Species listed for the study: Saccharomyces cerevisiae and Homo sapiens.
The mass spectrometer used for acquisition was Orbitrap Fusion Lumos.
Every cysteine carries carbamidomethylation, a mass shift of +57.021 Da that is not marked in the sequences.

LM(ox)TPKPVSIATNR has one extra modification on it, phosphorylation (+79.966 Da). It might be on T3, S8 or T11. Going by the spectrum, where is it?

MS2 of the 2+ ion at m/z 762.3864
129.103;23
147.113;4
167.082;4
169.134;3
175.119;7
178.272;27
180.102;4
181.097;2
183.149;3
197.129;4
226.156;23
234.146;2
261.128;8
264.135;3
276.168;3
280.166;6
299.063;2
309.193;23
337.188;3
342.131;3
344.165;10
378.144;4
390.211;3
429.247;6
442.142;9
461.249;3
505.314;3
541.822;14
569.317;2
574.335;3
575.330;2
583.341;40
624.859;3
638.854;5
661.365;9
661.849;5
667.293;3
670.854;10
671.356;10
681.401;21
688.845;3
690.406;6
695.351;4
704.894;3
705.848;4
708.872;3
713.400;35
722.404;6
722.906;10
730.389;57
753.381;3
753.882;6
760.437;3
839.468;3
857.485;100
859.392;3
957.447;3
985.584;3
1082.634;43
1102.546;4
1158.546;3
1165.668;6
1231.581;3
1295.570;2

Ion evidence (y10++ at 541.822, y8 at 857.485 and y10 at 1082.634) fits T3, not S8. The signal assigned to y10++ at 541.822, y8 at 857.485 and y10 at 1082.634 is compatible with T3 and not with T11. The position is T3, as in LM(ox)T(ph)PKPVSIATNR.

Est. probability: 0.99
Annotation:
| m/z | ion |
|---|---|
| 857.485 | y8 |
| 730.389 | p-CH4SO++ |
| 1082.634 | y10 |
| 583.341 | y11-H3PO4++ |
| 713.400 | p-H3PO4++ |
| 226.156 | int. PK |
| 541.822 | y10++ |
| 344.165 | b3-H3PO4 |
| 442.142 | b3 |
| 661.365 | y6 |
| 261.128 | b2 |
| 175.119 | y1 |
| 1165.668 | y11-H3PO4 |
| 753.882 | p-NH3++ |
| 429.247 | y8++ |
| 705.848 | y12++ |
| 378.144 | b3-CH4SO |
| 197.129 | b2-CH4SO |
| 985.584 | y9 |
| 461.249 | y4 |
| 667.293 | b5 |
| 753.381 | p-H2O++ |
| 390.211 | y3 |
| 574.335 | y5 |
| 760.437 | y7 |
| 569.317 | b5-H3PO4 |